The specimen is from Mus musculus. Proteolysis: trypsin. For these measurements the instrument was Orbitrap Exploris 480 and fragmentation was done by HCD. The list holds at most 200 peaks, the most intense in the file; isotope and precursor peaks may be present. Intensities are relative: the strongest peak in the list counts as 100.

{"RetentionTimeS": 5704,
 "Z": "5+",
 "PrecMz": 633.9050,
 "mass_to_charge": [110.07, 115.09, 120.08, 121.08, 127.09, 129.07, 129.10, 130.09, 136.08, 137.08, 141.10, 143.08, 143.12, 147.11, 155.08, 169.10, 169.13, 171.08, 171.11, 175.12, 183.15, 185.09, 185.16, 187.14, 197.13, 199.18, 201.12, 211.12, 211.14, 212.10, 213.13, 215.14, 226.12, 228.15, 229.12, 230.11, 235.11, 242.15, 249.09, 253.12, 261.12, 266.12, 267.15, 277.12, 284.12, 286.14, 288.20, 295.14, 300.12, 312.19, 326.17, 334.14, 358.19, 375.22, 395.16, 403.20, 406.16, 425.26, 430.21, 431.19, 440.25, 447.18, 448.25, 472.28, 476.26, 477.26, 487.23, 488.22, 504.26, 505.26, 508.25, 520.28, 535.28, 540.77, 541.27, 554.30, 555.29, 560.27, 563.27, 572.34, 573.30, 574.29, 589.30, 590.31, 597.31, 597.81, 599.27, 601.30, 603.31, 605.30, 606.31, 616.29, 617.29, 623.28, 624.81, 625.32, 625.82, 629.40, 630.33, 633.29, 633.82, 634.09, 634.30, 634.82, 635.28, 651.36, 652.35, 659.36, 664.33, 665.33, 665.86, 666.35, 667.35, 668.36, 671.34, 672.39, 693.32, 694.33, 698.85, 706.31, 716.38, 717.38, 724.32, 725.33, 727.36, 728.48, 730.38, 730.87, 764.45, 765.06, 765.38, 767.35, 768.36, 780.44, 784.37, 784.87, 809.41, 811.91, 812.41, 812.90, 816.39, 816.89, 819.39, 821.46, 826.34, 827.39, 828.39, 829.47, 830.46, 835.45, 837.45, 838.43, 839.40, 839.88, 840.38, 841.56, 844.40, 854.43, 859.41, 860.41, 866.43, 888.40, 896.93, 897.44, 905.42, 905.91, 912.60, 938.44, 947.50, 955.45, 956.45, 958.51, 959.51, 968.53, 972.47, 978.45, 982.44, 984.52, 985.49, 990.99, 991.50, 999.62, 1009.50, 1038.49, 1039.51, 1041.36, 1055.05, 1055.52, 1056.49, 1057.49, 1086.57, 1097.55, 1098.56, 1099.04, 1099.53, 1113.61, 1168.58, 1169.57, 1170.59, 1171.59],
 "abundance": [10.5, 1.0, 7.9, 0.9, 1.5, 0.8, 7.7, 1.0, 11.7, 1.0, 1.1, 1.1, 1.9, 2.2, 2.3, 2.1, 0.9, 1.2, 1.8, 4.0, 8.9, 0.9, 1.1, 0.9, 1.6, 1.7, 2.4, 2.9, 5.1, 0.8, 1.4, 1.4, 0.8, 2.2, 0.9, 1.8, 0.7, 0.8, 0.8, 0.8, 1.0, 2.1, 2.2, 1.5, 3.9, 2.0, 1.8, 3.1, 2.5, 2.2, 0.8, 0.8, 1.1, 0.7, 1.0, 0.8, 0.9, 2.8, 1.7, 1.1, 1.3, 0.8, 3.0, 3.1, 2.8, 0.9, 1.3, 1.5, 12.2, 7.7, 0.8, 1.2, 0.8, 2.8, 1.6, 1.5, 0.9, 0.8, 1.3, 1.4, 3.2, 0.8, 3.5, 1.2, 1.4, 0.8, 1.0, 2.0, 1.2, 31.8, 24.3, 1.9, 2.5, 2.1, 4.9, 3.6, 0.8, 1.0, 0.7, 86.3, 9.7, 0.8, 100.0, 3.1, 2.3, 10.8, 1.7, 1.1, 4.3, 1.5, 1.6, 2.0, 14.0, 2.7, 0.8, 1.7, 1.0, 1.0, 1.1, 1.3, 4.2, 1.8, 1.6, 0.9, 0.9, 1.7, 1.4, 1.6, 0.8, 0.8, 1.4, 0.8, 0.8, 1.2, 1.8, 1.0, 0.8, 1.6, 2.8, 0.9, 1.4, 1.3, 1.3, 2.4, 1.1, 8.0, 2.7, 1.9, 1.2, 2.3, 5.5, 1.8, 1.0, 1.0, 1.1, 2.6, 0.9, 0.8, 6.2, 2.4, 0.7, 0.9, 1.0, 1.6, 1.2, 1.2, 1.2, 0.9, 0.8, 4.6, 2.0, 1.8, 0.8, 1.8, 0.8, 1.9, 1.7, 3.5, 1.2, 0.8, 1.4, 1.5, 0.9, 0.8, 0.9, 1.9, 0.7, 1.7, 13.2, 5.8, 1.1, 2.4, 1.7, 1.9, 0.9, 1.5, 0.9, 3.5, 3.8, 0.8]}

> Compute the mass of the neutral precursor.
3164.489 Da, i.e. (m/z − 1.00728) × 5.

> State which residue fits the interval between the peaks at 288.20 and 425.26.
The distance between the peaks is 137.06, which fits the residue mass of histidine (H), 137.06.

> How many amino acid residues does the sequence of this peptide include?
26 residues.

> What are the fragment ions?
- y_1 +R, 175.12
- y_2 +I, 288.20
- y_3 +H, 425.26
- y_3++, 213.13
- y_4 +F, 572.34
- y_5 +S, 659.36
- y_6 +G, 716.38
- y_7 +L, 829.47
- y_8 +E, 958.51
- y_9 +Q, 1086.57
- y_13++, 784.37
- y_15++ +NQ, 905.42
- b_2 +HQ, 266.12
- b_3 +E, 395.16
- b_4 +L, 508.25
- b_5 +D, 623.28
- b_6 +T, 724.32
- b_9++ +LKD, 540.77
- b_10++ +L, 597.31
- y_9-NH3++, 535.28
- y_10-H2O++, 603.31
- y_14-NH3++, 839.88
- b_2-NH3, 249.09
- b_6-H2O, 706.31
- b_7-H2O, 819.39
- b_8-H2O, 947.50
- b_12-NH3++, 727.36
- imm. H, 110.07
- imm. F, 120.08
- imm. Y, 136.08
- imm. F M+1, 121.08
- imm. Y M+1, 137.08
- b_9++ M+1, 541.27
- b_10++ M+1, 597.81
- y_6 M+1, 717.38
- b_6 M+1, 725.33
- y_13++ M+1, 784.87
- y_7 M+1, 830.46
- y_14-NH3++ M+1, 840.38
- y_15++ M+1, 905.91
- y_8 M+1, 959.51

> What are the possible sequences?
HQELDTLKDLYNQDDNHQELGSFHIR (confidence 99%)

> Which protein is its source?
Vacuolar protein sorting-associated protein 16 homolog (Vps16, Q920Q4), residues 610 to 635.

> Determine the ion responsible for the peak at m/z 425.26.
The m/z 425.26 peak is y_3, meaning the last 3 residues (HIR), charge 1+.

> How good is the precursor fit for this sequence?
The computed m/z is 633.9055; the error is therefore -0.8 ppm.

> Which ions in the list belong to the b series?
b2, b3, b4, b5, b6, b9 and b10.